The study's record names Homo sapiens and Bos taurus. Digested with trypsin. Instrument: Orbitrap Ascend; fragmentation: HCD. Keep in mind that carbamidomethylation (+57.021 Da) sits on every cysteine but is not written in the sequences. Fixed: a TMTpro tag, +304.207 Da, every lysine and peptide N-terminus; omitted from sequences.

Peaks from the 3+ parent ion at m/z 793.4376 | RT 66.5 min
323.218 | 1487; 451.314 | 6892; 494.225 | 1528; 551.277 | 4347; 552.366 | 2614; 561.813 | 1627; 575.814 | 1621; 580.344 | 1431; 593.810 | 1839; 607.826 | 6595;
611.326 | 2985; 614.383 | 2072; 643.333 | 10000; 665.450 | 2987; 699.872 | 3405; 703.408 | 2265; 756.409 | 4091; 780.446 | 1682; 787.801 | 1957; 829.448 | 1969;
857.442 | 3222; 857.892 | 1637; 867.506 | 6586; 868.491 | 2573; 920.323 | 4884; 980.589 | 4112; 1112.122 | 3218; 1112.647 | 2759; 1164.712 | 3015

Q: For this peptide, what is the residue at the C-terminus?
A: Lysine, written K.

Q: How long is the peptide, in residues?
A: Residues: 17.

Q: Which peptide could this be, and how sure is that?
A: {"NGGLGHM[Oxidation]NIALLSDLTK": "99%"}

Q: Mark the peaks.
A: 451.314 = y1, 551.277 = b8++, 552.366 = y2, 607.826 = b9++, 643.333 = b10++, 665.450 = y3, 699.872 = b11++, 703.408 = b5, 756.409 = b12++, 857.442 = b14++, 867.506 = y5, 980.589 = y6, 1164.712 = y8

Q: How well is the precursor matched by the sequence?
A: Theoretical m/z 793.4501; mass error -15.7 ppm.